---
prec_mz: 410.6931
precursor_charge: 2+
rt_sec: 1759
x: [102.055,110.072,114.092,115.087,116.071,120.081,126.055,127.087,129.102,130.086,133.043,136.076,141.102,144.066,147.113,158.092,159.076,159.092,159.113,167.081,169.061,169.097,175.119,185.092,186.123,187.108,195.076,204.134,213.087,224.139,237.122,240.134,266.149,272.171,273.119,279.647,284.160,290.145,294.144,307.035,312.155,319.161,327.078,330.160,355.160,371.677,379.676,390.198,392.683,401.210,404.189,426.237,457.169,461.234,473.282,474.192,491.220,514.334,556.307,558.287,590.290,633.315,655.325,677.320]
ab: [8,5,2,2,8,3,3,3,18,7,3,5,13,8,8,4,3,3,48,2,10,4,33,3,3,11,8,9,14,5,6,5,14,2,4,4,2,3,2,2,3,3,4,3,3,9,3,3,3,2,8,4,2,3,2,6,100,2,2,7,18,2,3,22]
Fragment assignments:
175.12 → y1
290.15 → y2
404.19 → y3
491.22 → y4
590.29 → y5
677.32 → y6
144.07 → b1
158.09 → y1-NH3
273.12 → y2-NH3
474.19 → y4-NH3
213.09 → b2-H2O
312.16 → b3-H2O
116.07 → a1
159.11 → int SV-CO
169.10 → int SV-H2O
187.11 → int SV
Hits: {"[Acetyl]-TSVSNDR": "firm, 99%"}
PTMs: acetylation on the N-terminus
Elemental formula: C31H53N11O15
Theoretical neutral mass: 819.3723 Da
Cleavages seen: 6 of 6
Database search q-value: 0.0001
Source protein: Ubiquitin-associated protein 2 (Ubap2, Q91VX2)

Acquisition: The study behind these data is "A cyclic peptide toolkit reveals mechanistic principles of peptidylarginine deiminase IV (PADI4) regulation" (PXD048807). The origin of the sample is Mus musculus. Experimental condition: strain: E14 mouse embryonic stem cells; material: cell lysate; genotype: stable expression of human PADI4; extract: cyclic peptide pull-down. Digested with trypsin. Precursors were fragmented using HCD; instrument: Q Exactive.